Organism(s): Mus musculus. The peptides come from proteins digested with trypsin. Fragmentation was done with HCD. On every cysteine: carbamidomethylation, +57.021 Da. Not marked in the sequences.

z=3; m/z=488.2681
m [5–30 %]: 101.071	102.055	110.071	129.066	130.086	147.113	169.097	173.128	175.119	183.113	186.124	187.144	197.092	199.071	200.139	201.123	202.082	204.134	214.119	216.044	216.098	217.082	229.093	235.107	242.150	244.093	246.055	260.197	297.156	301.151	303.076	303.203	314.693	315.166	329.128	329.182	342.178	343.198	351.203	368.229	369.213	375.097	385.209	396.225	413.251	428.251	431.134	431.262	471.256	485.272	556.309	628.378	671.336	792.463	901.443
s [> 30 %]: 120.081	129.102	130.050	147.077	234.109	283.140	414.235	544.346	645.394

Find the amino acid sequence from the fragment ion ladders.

For precursor m/z 488.2681 and charge 3+: neutral mass 1461.782 Da.

y series | from C-terminus | start H2O + H+ (19.018):
y1 147.113: +128.095 = K
y2 204.134: +57.021 = G
y3 303.203: +99.069 = V
y4 431.262: +128.059 = Q
y5 544.346: +113.084 = L/I
y6 645.394: +101.048 = T
y7 792.463: +147.069 = F
Taking the last y ion from MH+ leaves 670.33 = a gap that this step does not resolve

Starting from a proton (1.007), the b series reads from the N-terminus:
b2 200.139: +199.132 = possibly A + K
b3 329.182: +129.043 = E
b4 428.251: +99.069 = V
b5 485.272: +57.021 = G
b6 556.309: +71.037 = A
b7 671.336: +115.027 = D

From these steps alone: {199.132}EVGADFTLQVGK. Any L could be I.

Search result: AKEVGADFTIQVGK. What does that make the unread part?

199.132: AK, 199.132 by calculation
Peptide mass: 1461.783 Da (calculated).

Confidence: 99%
Annotated peaks: imm(Q) 101.071; imm(E) 102.055; imm(F) 120.081; y1-H2O 129.102; y1-NH3 130.086; y1 147.113; b2-NH3 183.113; y2-H2O 186.124; b2 200.139; y2 204.134; GAD internal 244.093; y3 303.203; b3 329.182; TIQ internal 343.198; y4-H2O 413.251; y4-NH3 414.235; b4 428.251; y4 431.262; b5 485.272; y5 544.346; b6 556.309; y6 645.394; b7 671.336; y7 792.463; b9-H2O 901.443